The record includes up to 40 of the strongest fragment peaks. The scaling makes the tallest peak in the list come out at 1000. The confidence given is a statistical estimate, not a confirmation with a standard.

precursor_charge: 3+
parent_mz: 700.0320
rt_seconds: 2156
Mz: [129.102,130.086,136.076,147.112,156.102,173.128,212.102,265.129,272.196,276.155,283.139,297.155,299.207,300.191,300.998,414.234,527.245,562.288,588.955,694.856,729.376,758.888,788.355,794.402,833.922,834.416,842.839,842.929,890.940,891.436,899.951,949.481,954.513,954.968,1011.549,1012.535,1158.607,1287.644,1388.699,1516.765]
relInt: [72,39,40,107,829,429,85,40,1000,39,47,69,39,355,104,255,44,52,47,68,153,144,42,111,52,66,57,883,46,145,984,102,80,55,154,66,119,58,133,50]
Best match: K[Lactyl]VNPAQTEFGPKPENLEK (confidence 0.90)
Mods: lactylation on K1
Calculated monoisotopic mass: 2097.0742 Da
Protein: Uncharacterized protein LOC113204493 (LOC113204493, A0A6J1S2L2)
Location: 37-54
Residues whose order the peaks leave open: G10-K12, P13-L16
Interpreted peaks:
mz,ion
147.112,y(1)
276.155,y(2)
729.376,y(6)
1011.549,y(9)
1158.607,y(10)
1287.644,y(11)
1388.699,y(12)
694.856,y(12)++
1516.765,y(13)
758.888,y(13)++
794.402,y(14)++
842.929,y(15)++
562.288,y(15)+++
899.951,y(16)++
949.481,y(17)++
300.191,b(2)
414.234,b(3)
129.102,y(1)-H2O
130.086,y(1)-NH3
833.922,y(15)-H2O++
834.416,y(15)-NH3++
890.940,y(16)-H2O++
891.436,y(16)-NH3++
173.128,a(1)
272.196,a(2)
212.102,internal NP
283.139,internal NPA
297.155,internal PAQ
527.245,internal PAQTE

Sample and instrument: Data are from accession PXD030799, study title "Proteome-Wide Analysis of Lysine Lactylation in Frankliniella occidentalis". Origin (species): Frankliniella sp. BIOUG14947-G11. Recorded for this sample: material: whole insect; extract: anti-lactyllysine immunoaffinity enrichment. Proteolysis: trypsin. Mass spectrometer: Q Exactive HF. Fragmentation method: HCD.